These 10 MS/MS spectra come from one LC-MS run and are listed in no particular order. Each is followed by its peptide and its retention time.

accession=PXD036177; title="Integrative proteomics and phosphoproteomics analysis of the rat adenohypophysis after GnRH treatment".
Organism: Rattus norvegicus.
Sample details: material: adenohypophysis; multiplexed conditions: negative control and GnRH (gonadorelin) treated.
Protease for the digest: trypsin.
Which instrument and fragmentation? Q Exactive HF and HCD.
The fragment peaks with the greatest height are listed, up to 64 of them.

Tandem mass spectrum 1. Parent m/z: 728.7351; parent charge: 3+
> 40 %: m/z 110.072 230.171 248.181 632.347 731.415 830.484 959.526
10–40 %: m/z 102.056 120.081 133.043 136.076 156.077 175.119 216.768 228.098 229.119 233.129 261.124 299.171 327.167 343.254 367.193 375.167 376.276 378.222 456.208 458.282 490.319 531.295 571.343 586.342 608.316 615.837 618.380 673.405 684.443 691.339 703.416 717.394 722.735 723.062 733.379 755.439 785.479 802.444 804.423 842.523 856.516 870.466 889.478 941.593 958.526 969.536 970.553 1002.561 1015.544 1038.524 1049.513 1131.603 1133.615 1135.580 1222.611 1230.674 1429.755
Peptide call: (tmt)-LLLDTGVC(cam)NVDHQNK(tmt) (0.99)
Fragment ions:
m/z 110.072: imm. H
m/z 133.043: imm. C(cam)
m/z 230.171: whole tag
m/z 343.254: b1
m/z 376.276: y1
m/z 378.222: y4(2+)
m/z 490.319: y2
m/z 618.380: y3
m/z 684.443: b4
m/z 691.339: y10-H2O(2+)
m/z 722.735: precursor-H2O(3+)
m/z 723.062: precursor-NH3(3+)
m/z 755.439: y4
m/z 842.523: b6
m/z 870.466: y5
m/z 941.593: b7
m/z 969.536: y6
m/z 1429.755: b11
RT (min): 40.5

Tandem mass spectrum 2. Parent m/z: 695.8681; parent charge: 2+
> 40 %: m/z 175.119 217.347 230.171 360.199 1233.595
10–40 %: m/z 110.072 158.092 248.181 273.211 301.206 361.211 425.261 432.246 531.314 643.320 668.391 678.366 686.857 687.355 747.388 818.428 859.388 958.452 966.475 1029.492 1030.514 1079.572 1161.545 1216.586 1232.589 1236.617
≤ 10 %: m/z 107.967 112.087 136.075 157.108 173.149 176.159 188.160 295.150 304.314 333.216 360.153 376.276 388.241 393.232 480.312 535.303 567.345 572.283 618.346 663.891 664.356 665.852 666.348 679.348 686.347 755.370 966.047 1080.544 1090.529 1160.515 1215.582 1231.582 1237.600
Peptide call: (tmt)-ASFTNSELHR (0.99)
Fragment ions:
m/z 110.072: imm. H
m/z 112.087: imm. R-NH3
m/z 157.108: y1-H2O
m/z 158.092: y1-NH3
m/z 175.119: y1
m/z 230.171: whole tag
m/z 273.211: a1
m/z 295.150: y2-NH3
m/z 301.206: b1
m/z 388.241: b2
m/z 425.261: y3
m/z 535.303: b3
m/z 618.346: b4-H2O
m/z 686.857: precursor-H2O(2+)
m/z 687.355: precursor-NH3(2+)
m/z 755.370: y6
m/z 966.475: b7
m/z 1079.572: b8
m/z 1090.529: y9
RT (min): 19.7

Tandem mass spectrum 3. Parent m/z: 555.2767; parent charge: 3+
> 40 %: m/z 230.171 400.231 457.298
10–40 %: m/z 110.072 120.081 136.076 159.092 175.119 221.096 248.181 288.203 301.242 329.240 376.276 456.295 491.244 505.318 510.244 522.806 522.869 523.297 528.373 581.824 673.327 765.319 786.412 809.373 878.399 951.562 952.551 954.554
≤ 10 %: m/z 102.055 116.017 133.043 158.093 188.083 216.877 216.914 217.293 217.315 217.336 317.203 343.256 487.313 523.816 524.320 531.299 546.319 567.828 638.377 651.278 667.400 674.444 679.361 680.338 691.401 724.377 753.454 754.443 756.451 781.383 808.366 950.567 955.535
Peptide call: (tmt)-C(cam)TC(cam)NLLGTDPQR (0.99)
Fragment ions:
m/z 133.043: imm. C(cam)
m/z 158.093: y1-NH3
m/z 175.119: y1
m/z 230.171: whole tag
m/z 400.231: y3
m/z 491.244: b2
m/z 651.278: b3
m/z 673.327: y6
m/z 765.319: b4
m/z 786.412: y7
m/z 878.399: b5
RT (min): 27.4

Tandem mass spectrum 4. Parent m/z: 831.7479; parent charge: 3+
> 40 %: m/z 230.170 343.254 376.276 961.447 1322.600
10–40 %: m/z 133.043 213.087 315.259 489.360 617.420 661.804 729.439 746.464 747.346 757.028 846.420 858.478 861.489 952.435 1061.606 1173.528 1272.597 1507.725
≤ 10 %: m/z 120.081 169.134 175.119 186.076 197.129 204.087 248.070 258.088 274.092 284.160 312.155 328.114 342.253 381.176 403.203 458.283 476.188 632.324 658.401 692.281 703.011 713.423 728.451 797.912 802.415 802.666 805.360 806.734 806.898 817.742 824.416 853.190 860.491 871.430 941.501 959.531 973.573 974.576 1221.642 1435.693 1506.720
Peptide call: (tmt)-SWEDVDPDVC(cam)SLDEQLK(tmt) (0.99)
Fragment ions:
m/z 133.043: imm. C(cam)
m/z 213.087: internal DP
m/z 230.170: whole tag
m/z 248.070: internal C(cam)S
m/z 312.155: internal VDP
m/z 328.114: internal DPD
m/z 376.276: y1
m/z 489.360: y2
m/z 617.420: y3
m/z 632.324: b3
m/z 728.451: y4-H2O
m/z 729.439: y4-NH3
m/z 746.464: y4
m/z 747.346: b4
m/z 824.416: y12(2+)
m/z 846.420: b5
m/z 861.489: y5
m/z 961.447: b6
m/z 974.576: y6
m/z 1061.606: y7
m/z 1173.528: b8
m/z 1221.642: y8
m/z 1272.597: b9
RT (min): 47.4

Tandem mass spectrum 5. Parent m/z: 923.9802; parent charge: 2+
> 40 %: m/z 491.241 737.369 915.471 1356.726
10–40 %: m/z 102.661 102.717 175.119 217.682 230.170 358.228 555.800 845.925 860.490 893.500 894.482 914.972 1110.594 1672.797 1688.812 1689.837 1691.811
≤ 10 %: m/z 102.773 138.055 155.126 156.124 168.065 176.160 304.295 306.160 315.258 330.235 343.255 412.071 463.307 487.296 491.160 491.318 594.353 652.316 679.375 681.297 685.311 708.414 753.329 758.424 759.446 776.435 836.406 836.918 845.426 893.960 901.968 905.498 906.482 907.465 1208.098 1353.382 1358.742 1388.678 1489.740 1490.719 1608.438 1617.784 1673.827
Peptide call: (tmt)-QTYDK(tmt)FDANMR (0.99)
Fragment ions:
m/z 175.119: y1
m/z 230.170: whole tag
m/z 306.160: y2
m/z 330.235: a1
m/z 358.228: b1
m/z 491.241: y4
m/z 555.800: y7(2+)
m/z 594.353: a3
m/z 737.369: b4
m/z 753.329: y6
m/z 836.918: b10(2+)
m/z 914.972: precursor-H2O(2+)
m/z 915.471: precursor-NH3(2+)
m/z 1110.594: y7
m/z 1356.726: b7
m/z 1388.678: y9
m/z 1489.740: y10
RT (min): 27.8

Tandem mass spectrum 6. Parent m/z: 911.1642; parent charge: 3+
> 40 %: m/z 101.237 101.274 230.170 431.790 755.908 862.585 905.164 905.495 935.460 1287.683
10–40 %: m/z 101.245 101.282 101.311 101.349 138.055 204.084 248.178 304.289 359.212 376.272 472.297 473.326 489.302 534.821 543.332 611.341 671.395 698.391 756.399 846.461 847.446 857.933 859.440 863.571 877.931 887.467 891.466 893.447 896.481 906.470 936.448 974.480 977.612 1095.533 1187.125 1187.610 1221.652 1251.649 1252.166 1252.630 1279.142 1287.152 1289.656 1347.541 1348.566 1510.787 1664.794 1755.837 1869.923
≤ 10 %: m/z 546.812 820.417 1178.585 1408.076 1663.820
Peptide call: (tmt)-ELAQIAGRPTEDEDDK(tmt)EK(tmt) (0.99)
Fragment ions:
m/z 230.170: whole tag
m/z 359.212: b1
m/z 376.272: y1
m/z 431.790: y3(2+)
m/z 472.297: b2
m/z 489.302: y4(2+)
m/z 534.821: b8(2+)
m/z 543.332: b3
m/z 546.812: y5(2+)
m/z 611.341: y6(2+)
m/z 671.395: b4
m/z 698.391: b11(2+)
m/z 755.908: b12(2+)
m/z 820.417: b13(2+)
m/z 862.585: y3
m/z 877.931: b14(2+)
m/z 905.164: precursor-H2O(3+)
m/z 905.495: precursor-NH3(3+)
m/z 935.460: b15(2+)
m/z 977.612: y4
m/z 1178.585: b17(2+)
m/z 1187.125: y17(2+)
m/z 1221.652: y6
m/z 1510.787: b12
m/z 1663.820: y10
m/z 1869.923: b15
RT (min): 28.5

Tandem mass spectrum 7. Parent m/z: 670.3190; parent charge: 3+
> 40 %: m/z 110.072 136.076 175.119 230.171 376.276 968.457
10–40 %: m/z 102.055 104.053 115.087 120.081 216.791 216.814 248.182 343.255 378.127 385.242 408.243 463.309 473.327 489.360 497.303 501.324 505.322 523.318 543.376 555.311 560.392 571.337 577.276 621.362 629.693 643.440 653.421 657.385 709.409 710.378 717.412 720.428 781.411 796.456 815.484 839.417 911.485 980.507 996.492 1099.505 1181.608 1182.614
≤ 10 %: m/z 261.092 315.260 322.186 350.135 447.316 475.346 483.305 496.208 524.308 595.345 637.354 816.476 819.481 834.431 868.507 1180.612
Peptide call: (tmt)-FFADEEMEGSNM(ox)K(tmt) (0.99)
Fragment ions:
m/z 102.055: imm. E
m/z 104.053: imm. M
m/z 120.081: imm. F
m/z 230.171: whole tag
m/z 376.276: y1
m/z 523.318: y2
m/z 524.308: b2
m/z 595.345: b3
m/z 637.354: y3
m/z 710.378: b4
m/z 717.412: y5-CH4SO
m/z 781.411: y5
m/z 839.417: b5
m/z 968.457: b6
m/z 1099.505: b7
RT (min): 41.4

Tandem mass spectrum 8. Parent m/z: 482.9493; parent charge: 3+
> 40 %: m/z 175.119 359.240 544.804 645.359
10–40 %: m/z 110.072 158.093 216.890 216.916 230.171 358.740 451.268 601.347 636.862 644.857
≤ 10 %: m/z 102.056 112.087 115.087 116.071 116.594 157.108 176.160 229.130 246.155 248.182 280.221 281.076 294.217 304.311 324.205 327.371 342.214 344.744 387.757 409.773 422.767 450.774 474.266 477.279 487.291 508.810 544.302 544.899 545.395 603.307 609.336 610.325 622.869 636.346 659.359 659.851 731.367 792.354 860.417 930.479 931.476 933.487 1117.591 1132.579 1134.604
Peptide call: (tmt)-K(tmt)EQEDLAR (0.99)
Fragment ions:
m/z 102.056: imm. E
m/z 112.087: imm. R-NH3
m/z 157.108: y1-H2O
m/z 158.093: y1-NH3
m/z 175.119: y1
m/z 229.130: y2-NH3
m/z 230.171: whole tag
m/z 246.155: y2
m/z 294.217: b1(2+)
m/z 342.214: y3-NH3
m/z 358.740: b2(2+)
m/z 359.240: y3
m/z 422.767: b3(2+)
m/z 474.266: y4
m/z 477.279: precursor-NH3(3+)
m/z 487.291: b4(2+)
m/z 544.804: b5(2+)
m/z 601.347: b6(2+)
m/z 603.307: y5
m/z 636.862: b7(2+)
m/z 731.367: y6
m/z 860.417: y7
RT (min): 14.1

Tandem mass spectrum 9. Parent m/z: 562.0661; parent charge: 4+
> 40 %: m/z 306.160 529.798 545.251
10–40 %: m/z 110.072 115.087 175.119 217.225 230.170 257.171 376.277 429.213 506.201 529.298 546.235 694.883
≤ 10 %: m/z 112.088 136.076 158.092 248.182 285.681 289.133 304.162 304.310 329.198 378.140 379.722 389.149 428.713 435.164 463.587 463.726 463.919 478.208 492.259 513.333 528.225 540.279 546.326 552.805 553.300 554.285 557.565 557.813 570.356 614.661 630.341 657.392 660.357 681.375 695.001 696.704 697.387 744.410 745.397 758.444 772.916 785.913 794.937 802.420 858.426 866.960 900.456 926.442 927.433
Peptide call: (tmt)-K(tmt)REEEEEVTSGHK(tmt) (0.99)
Fragment ions:
m/z 110.072: imm. H
m/z 112.088: imm. R-NH3
m/z 230.170: whole tag
m/z 257.171: y2(2+)
m/z 285.681: y3(2+)
m/z 329.198: y4(2+)
m/z 376.277: y1
m/z 379.722: y5(2+)
m/z 463.587: b7(3+)
m/z 463.919: b7(3+) iso1
m/z 513.333: y2
m/z 557.565: precursor-H2O(4+)
m/z 557.813: precursor-NH3(4+)
m/z 570.356: y3
m/z 657.392: y4
m/z 694.883: b7(2+)
m/z 744.410: b8(2+)
m/z 758.444: y5
m/z 794.937: b9(2+)
m/z 866.960: b11(2+)
RT (min): 14.3

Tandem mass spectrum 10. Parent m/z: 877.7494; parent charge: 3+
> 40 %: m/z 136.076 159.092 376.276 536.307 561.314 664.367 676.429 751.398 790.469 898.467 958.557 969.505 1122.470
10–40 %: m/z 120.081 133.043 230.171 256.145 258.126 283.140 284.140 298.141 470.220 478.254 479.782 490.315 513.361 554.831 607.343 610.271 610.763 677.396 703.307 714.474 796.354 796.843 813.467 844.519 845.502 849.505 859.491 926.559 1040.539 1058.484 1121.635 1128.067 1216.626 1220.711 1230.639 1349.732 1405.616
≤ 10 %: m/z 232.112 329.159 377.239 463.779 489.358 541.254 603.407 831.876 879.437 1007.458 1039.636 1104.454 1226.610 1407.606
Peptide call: (tmt)-M(ox)TPTDDTDPWWAAFSGAC(cam)K(tmt) (0.99)
Fragment ions:
m/z 120.081: imm. F
m/z 133.043: imm. C(cam)
m/z 159.092: imm. W
m/z 230.171: whole tag
m/z 256.145: internal PW-CO
m/z 258.126: internal WA
m/z 284.140: internal PW
m/z 329.159: internal WAA
m/z 376.276: y1
m/z 470.220: internal PWW
m/z 478.254: b2
m/z 536.307: y2
m/z 541.254: internal PWWA
m/z 607.343: y3
m/z 664.367: y4
m/z 751.398: y5
m/z 898.467: y6
m/z 969.505: y7
m/z 1007.458: b7
m/z 1040.539: y8
m/z 1058.484: b8-CH4SO
m/z 1226.610: y9
m/z 1405.616: b10
RT (min): 49.8